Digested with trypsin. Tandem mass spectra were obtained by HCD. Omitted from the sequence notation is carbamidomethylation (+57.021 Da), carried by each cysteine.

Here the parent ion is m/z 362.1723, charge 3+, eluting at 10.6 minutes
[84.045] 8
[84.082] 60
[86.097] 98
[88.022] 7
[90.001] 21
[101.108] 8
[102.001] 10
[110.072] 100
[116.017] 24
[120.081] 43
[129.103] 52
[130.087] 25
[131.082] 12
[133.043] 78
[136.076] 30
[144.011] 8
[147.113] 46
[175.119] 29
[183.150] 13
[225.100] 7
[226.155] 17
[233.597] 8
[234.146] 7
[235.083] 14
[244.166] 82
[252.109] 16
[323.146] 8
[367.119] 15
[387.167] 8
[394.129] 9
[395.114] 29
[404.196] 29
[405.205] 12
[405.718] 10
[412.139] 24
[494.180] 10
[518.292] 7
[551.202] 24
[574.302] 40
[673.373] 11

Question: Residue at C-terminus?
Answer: Lysine [K].

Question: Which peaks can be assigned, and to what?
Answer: {"110.072": "imm H", "86.097": "imm L/I", "244.166": "y2", "133.043": "a1", "84.082": "imm K-17", "129.103": "y1-18", "147.113": "y1", "574.302": "y5", "404.196": "y3", "395.114": "b3-17", "130.087": "y1-17", "551.202": "b5-17", "412.139": "b3", "226.155": "y2-18", "252.109": "internal NH", "673.373": "y6", "405.718": "y7^2", "494.180": "b4-17", "394.129": "b3-18", "101.108": "imm K", "387.167": "y3-17"}

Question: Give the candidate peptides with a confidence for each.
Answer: {"CNHVGLCPK": 0.99}